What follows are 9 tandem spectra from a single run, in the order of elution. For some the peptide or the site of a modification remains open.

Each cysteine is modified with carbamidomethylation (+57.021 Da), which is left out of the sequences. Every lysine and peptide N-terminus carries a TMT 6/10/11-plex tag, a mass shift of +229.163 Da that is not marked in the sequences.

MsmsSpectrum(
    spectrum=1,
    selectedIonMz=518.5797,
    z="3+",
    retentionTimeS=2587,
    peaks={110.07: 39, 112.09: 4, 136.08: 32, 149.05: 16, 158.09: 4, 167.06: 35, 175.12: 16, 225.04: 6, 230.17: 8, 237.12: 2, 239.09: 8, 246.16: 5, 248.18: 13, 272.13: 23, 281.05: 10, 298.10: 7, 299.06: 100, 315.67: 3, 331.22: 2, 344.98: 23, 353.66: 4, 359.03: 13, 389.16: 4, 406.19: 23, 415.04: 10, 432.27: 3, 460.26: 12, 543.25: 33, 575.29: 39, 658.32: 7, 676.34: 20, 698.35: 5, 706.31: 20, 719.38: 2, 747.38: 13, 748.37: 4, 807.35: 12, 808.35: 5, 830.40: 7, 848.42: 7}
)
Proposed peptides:
* TEDTATYHCAR (fair)
Fragment matches:
175.12 y1
246.16 y2
406.19 y3
543.25 y4
272.13 y4²⁺
706.31 y5
353.66 y5²⁺
807.35 y6
331.22 b1
460.26 b2
575.29 b3
676.34 b4
747.38 b5
848.42 b6
158.09 y1-NH3
389.16 y3-NH3
658.32 b4-H2O
432.27 a2
719.38 a5
298.10 internal HC
110.07 imm(H)
112.09 imm(R-NH3)
136.08 imm(Y)
230.17 tag ion

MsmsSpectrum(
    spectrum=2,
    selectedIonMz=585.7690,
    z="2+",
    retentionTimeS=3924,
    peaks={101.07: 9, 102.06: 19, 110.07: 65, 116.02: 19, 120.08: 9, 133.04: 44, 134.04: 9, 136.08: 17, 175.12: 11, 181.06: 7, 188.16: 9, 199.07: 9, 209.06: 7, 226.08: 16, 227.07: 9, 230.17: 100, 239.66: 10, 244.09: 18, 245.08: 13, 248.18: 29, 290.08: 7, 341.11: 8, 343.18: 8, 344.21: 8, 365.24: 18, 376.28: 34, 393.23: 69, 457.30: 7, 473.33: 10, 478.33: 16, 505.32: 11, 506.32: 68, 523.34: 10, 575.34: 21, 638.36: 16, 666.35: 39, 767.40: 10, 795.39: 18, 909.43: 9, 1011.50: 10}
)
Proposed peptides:
* YICENQD (firm)
Modified residues: only the fixed ones | Precursor error: +0.7 ppm
Fragment matches:
134.04 y1
393.23 b1
506.32 b2
666.35 b3
795.39 b4
909.43 b5
244.09 y2-H2O
245.08 y2-NH3
365.24 a1
478.33 a2
638.36 a3
767.40 a4
101.07 imm(Q)
102.06 imm(E)
133.04 imm(C(cam))
136.08 imm(Y)
230.17 tag ion

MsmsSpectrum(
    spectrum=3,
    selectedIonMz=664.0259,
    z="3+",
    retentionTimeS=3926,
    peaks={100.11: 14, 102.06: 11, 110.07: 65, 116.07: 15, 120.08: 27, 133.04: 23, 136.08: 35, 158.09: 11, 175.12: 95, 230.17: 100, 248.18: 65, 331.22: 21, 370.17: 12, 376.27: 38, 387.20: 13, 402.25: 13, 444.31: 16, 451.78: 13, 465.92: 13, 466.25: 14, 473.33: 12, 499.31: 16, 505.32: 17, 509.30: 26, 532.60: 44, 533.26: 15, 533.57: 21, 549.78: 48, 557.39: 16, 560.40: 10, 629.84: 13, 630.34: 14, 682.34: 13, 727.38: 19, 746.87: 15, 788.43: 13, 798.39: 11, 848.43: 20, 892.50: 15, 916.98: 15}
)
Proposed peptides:
* TIIYSNAN(+0.98)RPSGVPDR (speculative)
* TIIYSN(+0.98)ANRPSGVPDR (speculative)
* TIIYSNANRPSGVPDR picked at isotope +1 (speculative)
Fragment matches (first sequence):
175.12 y1
387.20 y3
727.38 y7
331.22 b1
444.31 b2
557.39 b3
158.09 y1-NH3
370.17 y3-NH3
136.08 imm(Y)
230.17 tag ion

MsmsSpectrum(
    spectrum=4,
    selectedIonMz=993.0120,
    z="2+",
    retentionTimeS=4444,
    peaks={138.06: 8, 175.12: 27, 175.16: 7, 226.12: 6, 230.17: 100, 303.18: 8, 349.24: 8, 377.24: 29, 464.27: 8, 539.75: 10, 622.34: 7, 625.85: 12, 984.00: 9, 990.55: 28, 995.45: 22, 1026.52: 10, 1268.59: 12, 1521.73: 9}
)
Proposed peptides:
* FSGTNSGN(+0.98)TATLTISGAR (good)
Modified residues: deamidation on N8 | Precursor error: +1.5 ppm
Fragment matches:
175.12 y1
303.18 y3
990.55 y10
1521.73 y16
377.24 b1
464.27 b2
622.34 b4
995.45 b8
1268.59 b11
349.24 a1
984.00 precursor-H2O²⁺
230.17 tag ion

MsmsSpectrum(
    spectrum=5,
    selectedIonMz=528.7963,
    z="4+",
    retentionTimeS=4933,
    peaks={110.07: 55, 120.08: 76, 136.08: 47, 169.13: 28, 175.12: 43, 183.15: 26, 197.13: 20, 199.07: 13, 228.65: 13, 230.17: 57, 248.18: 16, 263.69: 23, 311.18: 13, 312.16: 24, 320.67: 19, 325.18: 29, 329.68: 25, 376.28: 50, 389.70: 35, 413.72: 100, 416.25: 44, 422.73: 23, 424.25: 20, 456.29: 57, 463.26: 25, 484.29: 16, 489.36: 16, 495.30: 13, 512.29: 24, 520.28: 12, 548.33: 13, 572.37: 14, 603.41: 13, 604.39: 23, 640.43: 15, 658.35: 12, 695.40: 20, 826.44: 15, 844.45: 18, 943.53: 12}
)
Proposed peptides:
* GHFSVSVPVDTDIAPIAR picked at isotope +2 (good)
Modified residues: only the fixed ones
Fragment matches:
175.12 y1
456.29 y4
228.65 y4²⁺
424.25 b2
658.35 b4
329.68 b4²⁺
844.45 b6
422.73 b6²⁺
943.53 b7
320.67 b4-H2O²⁺
826.44 b6-H2O
413.72 b6-H2O²⁺
463.26 b7-H2O²⁺
169.13 internal VP-CO
197.13 internal VP
312.16 internal PVD
110.07 imm(H)
120.08 imm(F)
230.17 tag ion

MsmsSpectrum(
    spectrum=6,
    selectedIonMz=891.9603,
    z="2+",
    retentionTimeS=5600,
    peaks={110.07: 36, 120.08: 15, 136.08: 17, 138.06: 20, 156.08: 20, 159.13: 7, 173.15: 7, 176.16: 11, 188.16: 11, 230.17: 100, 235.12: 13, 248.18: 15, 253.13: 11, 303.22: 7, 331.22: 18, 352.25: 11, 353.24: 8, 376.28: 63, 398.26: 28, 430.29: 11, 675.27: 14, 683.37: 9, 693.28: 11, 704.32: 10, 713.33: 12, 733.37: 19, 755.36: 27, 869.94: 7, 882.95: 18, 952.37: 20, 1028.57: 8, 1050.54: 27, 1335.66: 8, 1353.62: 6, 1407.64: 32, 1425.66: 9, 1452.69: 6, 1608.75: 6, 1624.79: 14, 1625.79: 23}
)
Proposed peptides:
* TVMGDFGSFVDK with a sodium ion in place of a proton (+21.982 Da) (unlocalised) (tentative)
Fragment matches:
376.28 y1
1050.54 y7
1353.62 y10
1452.69 y11
331.22 b1
430.29 b2
733.37 b5
1407.64 b11
303.22 a1
882.95 precursor-H2O²⁺
120.08 imm(F)
230.17 tag ion

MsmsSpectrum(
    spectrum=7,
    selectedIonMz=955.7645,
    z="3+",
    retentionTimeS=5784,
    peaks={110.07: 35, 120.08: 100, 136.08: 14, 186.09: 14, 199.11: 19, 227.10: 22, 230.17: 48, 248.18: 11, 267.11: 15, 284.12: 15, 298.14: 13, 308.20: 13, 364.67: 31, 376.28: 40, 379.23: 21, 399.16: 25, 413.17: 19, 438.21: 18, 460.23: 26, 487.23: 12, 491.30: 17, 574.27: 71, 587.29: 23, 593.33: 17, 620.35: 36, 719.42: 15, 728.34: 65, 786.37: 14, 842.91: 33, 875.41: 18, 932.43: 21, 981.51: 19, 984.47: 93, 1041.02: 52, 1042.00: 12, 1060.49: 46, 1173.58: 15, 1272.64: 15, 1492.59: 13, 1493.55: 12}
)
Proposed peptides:
* DDNPGFGQLVTPEADAMCTAFHEN (good)
Modified residues: only the fixed ones | Precursor error: +4.6 ppm
Fragment matches:
399.16 y3
1492.59 y13
460.23 b2
574.27 b3
728.34 b5
875.41 b6
932.43 b7
1060.49 b8
1173.58 b9
1272.64 b10
186.09 internal GQ
199.11 internal TP
227.10 internal PE
267.11 internal HE
298.14 internal PEA
413.17 internal PEAD
487.23 internal PGFGQ
110.07 imm(H)
120.08 imm(F)
230.17 tag ion

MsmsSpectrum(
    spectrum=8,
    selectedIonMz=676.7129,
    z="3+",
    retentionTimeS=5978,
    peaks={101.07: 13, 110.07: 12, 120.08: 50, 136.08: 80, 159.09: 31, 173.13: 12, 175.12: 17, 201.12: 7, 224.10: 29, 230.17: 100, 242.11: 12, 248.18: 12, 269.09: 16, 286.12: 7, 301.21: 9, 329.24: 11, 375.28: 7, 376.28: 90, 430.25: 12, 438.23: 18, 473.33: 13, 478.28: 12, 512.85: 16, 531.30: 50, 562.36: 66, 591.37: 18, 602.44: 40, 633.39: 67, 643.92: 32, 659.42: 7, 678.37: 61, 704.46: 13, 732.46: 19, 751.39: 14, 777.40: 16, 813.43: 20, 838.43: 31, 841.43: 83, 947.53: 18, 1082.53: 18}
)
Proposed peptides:
* VSDFYPSGLTVAWK (firm)
Modified residues: only the fixed ones | Precursor error: +1.7 ppm
Fragment matches:
376.28 y1
562.36 y2
633.39 y3
732.46 y4
329.24 b1
531.30 b3
678.37 b4
841.43 b5
1082.53 b8
813.43 a5
173.13 internal TV-CO
201.12 internal TV
224.10 internal PSG-H2O
242.11 internal PSG
120.08 imm(F)
136.08 imm(Y)
159.09 imm(W)
230.17 tag ion

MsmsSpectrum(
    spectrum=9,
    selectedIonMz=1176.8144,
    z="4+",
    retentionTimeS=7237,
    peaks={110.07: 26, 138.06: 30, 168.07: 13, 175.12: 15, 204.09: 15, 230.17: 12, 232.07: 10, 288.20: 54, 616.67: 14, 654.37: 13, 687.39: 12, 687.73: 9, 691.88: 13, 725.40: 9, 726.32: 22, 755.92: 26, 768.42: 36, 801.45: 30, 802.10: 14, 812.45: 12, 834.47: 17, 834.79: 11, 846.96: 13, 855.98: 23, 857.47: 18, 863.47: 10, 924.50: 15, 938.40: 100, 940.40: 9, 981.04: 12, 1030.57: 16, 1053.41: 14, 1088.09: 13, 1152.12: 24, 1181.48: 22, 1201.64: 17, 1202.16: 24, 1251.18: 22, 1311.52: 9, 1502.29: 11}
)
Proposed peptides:
* KFPSSTFEQISHLVN(+0.98)EVVSLTEACCAEGADPDCYDLR (tentative)
* KFPSSTFEQISHLVNEVVSLTEACCAEGADPDCYDLR picked at isotope +1 (speculative)
Fragment matches (first sequence):
175.12 y1
288.20 y2
726.32 y5
938.40 y7
1053.41 y8
1181.48 y10
691.88 b8²⁺
755.92 b9²⁺
812.45 b10²⁺
855.98 b11²⁺
924.50 b12²⁺
616.67 b12³⁺
981.04 b13²⁺
654.37 b13³⁺
1030.57 b14²⁺
687.39 b14³⁺
1088.09 b15²⁺
1202.16 b17²⁺
834.79 b18³⁺
1502.29 b23²⁺
846.96 b11-H2O²⁺
232.07 internal AC
110.07 imm(H)
230.17 tag ion

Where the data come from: The analysed material came from Felis catus. The study looks for serum protein biomarkers of feline primary cardiomyopathy with congestive heart failure. Serum from cats with cardiomyopathy and congestive heart failure, cats with asymptomatic cardiomyopathy and healthy cats was compared by TMT-based quantitative proteomics. Each run is a TMT sixplex pool of five samples plus a pooled internal standard. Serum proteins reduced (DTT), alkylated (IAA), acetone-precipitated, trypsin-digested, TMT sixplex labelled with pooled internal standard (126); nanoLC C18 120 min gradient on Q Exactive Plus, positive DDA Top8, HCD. Conditions of this sample: material: serum. The enzyme used for digestion was trypsin.